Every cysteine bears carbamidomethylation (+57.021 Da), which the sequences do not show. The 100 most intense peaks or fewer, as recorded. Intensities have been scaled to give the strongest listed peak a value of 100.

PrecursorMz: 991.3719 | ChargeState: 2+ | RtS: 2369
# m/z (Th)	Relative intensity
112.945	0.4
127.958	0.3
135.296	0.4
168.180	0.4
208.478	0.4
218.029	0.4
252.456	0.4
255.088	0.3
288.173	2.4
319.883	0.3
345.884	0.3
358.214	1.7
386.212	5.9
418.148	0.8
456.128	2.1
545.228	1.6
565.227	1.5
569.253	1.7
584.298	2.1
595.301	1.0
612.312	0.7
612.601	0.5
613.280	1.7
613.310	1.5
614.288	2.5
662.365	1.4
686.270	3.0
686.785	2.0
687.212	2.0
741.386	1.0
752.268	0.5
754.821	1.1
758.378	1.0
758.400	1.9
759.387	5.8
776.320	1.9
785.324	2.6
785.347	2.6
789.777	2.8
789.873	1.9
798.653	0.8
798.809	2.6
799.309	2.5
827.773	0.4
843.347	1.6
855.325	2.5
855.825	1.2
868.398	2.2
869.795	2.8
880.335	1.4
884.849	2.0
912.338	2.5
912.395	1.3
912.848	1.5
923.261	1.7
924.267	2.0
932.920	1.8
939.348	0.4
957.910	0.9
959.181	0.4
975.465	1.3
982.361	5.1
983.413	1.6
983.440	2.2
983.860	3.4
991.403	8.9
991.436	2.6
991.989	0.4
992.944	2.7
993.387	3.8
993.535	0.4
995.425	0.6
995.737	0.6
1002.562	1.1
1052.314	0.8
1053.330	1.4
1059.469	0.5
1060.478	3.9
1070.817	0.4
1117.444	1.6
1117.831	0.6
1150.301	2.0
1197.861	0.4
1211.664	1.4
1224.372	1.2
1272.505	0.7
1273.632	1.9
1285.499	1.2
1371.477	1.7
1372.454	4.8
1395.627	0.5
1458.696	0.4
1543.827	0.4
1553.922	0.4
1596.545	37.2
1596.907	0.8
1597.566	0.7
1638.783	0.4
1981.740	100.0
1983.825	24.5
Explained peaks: 418.148 y2+, 565.227 y3+, 923.261 y5+, 1052.314 y6+, 1224.372 y8+, 1596.545 y11+, 855.325 y12++, 912.338 y14++, 386.212 b5+, 758.378 b8+, 1059.469 b11+, 1150.301 y7-NH3+, 789.777 y11-H2O++, 1285.499 b12-NH3+, 982.361 parent-H2O++, 1981.740 parent+, 855.825 y12++ M+1, 924.267 y5+ M+1
Interpretation: ASGGLPQFGDEY[+79.9663]DFY[+79.9663]R
Posterior probability: 90%
Theoretical neutral mass: 1980.7332 Da; Explained intensity: 53%; Backbone bonds with an ion: 8 of 15; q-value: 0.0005; From protein: Exosome complex component 10 (EXOSC10, Q01780); Protein positions: 49-64; Species: Homo sapiens; Order not shown by the fragments: A1-S2, P6-F8, G9-D10, Y12-D13, Y15-R16

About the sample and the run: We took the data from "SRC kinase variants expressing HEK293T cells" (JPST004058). The origin of the sample is Homo sapiens. Sample conditions: strain: HEK293T; material: cell lysate; extract: TiO2 phosphopeptide enrichment. Cleaved with trypsin.